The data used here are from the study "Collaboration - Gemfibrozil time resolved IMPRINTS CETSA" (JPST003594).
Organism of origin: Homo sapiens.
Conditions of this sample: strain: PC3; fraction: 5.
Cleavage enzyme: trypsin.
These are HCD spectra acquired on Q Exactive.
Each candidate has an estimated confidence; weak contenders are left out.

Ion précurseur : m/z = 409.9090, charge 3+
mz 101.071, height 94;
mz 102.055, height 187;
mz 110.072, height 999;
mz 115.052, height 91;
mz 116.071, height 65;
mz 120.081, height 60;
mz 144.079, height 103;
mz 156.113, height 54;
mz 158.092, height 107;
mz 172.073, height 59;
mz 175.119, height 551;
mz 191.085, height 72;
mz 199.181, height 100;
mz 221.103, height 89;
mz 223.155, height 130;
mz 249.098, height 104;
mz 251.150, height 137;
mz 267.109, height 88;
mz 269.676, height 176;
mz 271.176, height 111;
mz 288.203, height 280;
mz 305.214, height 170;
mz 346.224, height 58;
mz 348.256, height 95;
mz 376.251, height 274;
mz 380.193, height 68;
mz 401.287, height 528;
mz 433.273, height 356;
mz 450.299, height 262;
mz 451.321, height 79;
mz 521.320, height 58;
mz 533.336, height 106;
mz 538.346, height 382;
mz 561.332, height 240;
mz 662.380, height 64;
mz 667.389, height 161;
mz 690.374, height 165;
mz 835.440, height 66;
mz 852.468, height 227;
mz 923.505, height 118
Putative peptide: (tmtpro)-AGQEHLLR
Match confidence: 0.99
Modified residues: a TMTpro tag on the N-terminus
Elemental formula: C47[13C]7H91N15[15N]2O15
Monoisotopic mass: 1226.7056 Da
Error: -0.4 ppm
Matched intensity: 83%
Cleavages seen: 7 of 7
Neutral mass: 1226.705 Da
Peaks accounted for: 101.071: immonium Q, 102.055: immonium E, 110.072: immonium H, 158.092: y1-NH3+, 175.119: y1+, 223.155: internal HL-CO, 249.098: internal EH-H2O, 251.150: internal HL, 267.109: internal EH, 269.676: y4++, 271.176: y2-NH3+, 288.203: y2+, 305.214: intact tag, 348.256: a1+, 376.251: b1+, 380.193: internal EHL, 401.287: y3+, 433.273: b2+, 521.320: y4-NH3+, 533.336: a3+, 538.346: y4+, 561.332: b3+, 662.380: a4+, 667.389: y5+, 690.374: b4+, 835.440: y7-NH3+, 852.468: y7+